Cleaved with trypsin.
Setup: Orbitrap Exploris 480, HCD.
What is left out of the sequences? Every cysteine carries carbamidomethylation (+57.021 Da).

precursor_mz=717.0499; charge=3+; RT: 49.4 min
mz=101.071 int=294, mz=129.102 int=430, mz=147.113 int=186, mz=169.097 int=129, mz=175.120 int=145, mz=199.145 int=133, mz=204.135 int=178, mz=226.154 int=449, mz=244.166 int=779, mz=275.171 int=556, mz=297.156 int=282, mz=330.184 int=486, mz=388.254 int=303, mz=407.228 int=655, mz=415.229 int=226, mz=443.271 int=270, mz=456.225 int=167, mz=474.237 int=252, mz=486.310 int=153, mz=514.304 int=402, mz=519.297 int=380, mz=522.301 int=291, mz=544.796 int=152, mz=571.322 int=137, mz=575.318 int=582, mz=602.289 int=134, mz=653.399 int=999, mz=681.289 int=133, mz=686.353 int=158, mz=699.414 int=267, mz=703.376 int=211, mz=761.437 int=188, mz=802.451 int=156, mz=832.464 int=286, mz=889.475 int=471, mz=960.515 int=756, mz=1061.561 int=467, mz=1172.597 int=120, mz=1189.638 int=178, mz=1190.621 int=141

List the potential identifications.
PKPAQPAAAQQTASVQPAPYK
Confidence: 99%

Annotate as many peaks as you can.
y1 = 147.113, y3 = 407.228, y5 = 575.318, y6 = 703.376, y7 = 802.451, y8 = 889.475, y10 = 1061.561, b2 = 226.154, b5 = 522.301, b8 = 761.437, b9 = 832.464, b10 = 960.515, b11^2 = 544.796, b12 = 1189.638, y1-18 = 129.102, y6-17 = 686.353, b12-17 = 1172.597, int PA = 169.097, int PAQ = 297.156, Q immonium = 101.071